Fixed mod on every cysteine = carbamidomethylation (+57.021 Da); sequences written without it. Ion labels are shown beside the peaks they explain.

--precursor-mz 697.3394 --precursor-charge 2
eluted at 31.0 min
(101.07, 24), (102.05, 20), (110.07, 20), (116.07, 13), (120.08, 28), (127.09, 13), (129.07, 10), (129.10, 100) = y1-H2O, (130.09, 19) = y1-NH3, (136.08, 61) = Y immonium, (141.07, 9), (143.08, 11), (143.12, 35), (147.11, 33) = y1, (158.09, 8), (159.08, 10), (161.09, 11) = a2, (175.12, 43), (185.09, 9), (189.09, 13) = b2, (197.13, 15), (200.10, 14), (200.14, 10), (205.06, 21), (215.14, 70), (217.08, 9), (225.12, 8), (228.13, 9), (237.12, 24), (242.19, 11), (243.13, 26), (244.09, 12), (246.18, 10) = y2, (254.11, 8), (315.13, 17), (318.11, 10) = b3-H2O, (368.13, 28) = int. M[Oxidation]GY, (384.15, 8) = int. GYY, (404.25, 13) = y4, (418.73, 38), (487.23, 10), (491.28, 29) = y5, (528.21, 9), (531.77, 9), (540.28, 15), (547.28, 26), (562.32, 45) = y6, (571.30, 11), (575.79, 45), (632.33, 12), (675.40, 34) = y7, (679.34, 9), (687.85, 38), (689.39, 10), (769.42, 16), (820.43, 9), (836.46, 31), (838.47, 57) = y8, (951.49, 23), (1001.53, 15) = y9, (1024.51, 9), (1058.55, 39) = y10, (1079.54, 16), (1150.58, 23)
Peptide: STM[Oxidation]GYYIASGTVK, probability 0.99
Modified residues: oxidation on M3
Chemical formula: C61H96N14O21S
Theoretical neutral mass: 1392.6595 Da
Mass error: +3.4 ppm
Share of listed intensity explained: 38%
Bonds covered: 10 of 12
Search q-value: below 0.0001
Protein match: proteasome endopeptidase complex (PTTT1_LOCUS38159, A0A8J9X507)
Measured neutral mass: 1392.664 Da

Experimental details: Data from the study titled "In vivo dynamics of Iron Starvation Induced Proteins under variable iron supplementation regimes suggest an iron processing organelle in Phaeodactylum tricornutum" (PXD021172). Source species: Phaeodactylum tricornutum. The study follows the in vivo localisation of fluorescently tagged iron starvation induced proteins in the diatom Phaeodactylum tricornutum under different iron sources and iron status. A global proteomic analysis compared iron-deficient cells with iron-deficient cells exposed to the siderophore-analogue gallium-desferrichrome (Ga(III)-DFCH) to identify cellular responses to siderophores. Sample conditions: material: cells. The proteins underwent trypsin digestion. What were the spectra measured on? Q Exactive Plus.